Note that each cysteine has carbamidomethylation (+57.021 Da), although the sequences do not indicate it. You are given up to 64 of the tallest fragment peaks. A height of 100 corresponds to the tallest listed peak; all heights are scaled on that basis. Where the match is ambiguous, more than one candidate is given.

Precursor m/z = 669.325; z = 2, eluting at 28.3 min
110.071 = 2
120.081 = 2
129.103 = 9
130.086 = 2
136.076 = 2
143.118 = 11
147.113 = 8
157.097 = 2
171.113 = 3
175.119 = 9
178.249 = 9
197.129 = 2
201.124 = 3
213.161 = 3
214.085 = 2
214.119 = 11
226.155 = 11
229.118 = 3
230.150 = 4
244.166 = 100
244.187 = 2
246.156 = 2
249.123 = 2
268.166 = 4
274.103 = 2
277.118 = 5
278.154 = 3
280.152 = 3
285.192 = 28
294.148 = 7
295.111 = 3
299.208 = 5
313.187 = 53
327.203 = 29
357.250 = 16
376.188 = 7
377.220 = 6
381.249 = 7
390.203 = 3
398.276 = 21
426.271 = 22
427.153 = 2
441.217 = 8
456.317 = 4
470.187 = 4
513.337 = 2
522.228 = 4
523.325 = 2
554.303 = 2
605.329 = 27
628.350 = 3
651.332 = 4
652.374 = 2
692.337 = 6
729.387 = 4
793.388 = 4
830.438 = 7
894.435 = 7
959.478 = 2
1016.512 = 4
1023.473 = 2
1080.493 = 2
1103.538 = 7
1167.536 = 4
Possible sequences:
1. GISGETTGEM[Oxidation]LAR: high
Elemental formula: C53H92N16O22S | Share of listed intensity explained: 14% | Backbone bonds with an ion: 8 of 12 | Measured neutral mass: 1336.635 Da | Order not shown by the fragments: G1-I2, G8-L11
Annotation:
110.071 = 2 [?]
120.081 = 2 [?]
129.103 = 9 [?]
130.086 = 2 [?]
136.076 = 2 [?]
143.118 = 11 [a2]
147.113 = 8 [?]
157.097 = 2 [?]
171.113 = 3 [b2]
175.119 = 9 [y1]
178.249 = 9 [?]
197.129 = 2 [?]
201.124 = 3 [?]
213.161 = 3 [?]
214.085 = 2 [?]
214.119 = 11 [?]
226.155 = 11 [?]
229.118 = 3 [?]
230.150 = 4 [a3]
244.166 = 100 [?]
244.187 = 2 [?]
246.156 = 2 [y2]
249.123 = 2 [?]
268.166 = 4 [?]
274.103 = 2 [?]
277.118 = 5 [?]
278.154 = 3 [?]
280.152 = 3 [?]
285.192 = 28 [?]
294.148 = 7 [?]
295.111 = 3 [?]
299.208 = 5 [?]
313.187 = 53 [?]
327.203 = 29 [?]
357.250 = 16 [?]
376.188 = 7 [?]
377.220 = 6 [?]
381.249 = 7 [?]
390.203 = 3 [?]
398.276 = 21 [?]
426.271 = 22 [?]
427.153 = 2 [?]
441.217 = 8 [?]
456.317 = 4 [?]
470.187 = 4 [?]
513.337 = 2 [?]
522.228 = 4 [?]
523.325 = 2 [?]
554.303 = 2 [?]
605.329 = 27 [?]
628.350 = 3 [?]
651.332 = 4 [?]
652.374 = 2 [?]
692.337 = 6 [y6]
729.387 = 4 [y7-CH4SO]
793.388 = 4 [y7]
830.438 = 7 [y8-CH4SO]
894.435 = 7 [y8]
959.478 = 2 [y9-CH4SO]
1016.512 = 4 [?]
1023.473 = 2 [y9]
1080.493 = 2 [y10]
1103.538 = 7 [y11-CH4SO]
1167.536 = 4 [y11]

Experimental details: In terms of species, the sample is from Moorella thermoacetica ATCC 39073. Conditions of this sample: strain: ATCC 39073. The digesting enzyme was trypsin. Acquisition details: instrument Orbitrap Fusion Lumos, fragmentation HCD.